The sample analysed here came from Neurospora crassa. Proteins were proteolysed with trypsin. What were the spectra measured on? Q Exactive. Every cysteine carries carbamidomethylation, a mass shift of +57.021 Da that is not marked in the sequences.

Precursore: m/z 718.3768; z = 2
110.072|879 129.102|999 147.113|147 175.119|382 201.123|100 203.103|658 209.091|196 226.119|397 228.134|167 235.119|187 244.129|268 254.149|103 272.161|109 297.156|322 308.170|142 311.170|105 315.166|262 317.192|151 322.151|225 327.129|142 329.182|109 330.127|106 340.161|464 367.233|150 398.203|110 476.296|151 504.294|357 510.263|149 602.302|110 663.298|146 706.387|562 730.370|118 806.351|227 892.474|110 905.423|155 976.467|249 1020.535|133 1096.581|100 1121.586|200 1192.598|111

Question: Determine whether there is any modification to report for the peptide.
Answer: No reportable modification.

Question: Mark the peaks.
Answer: 110.07 = H immonium, 203.10 = y2, 706.39 = y7, 340.16 = y3, 226.12 = b2-18, 504.29 = PVGIH internal, 297.16 = b3-18, 244.13 = b2, 315.17 = b3, 322.15 = y3-18, 1121.59 = y12, 235.12 = HP internal, 367.23 = PVGI internal, 510.26 = y5, 308.17 = GIH internal, 1020.54 = y11, 730.37 = b8, 892.47 = y9, 398.20 = b4-18, 254.15 = PVG internal, 1096.58 = b12

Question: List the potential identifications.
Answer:
  DKATGASVPVGIHPS | firm

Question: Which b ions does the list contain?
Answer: b2, b3, b8 and b12.

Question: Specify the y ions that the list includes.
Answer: y2, y3, y5, y7, y9, y11 and y12.

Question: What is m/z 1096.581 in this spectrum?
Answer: The peak at m/z 1096.581 comes from b12, that is, the first 12 residues (DKATGASVPVGI), charge 1+.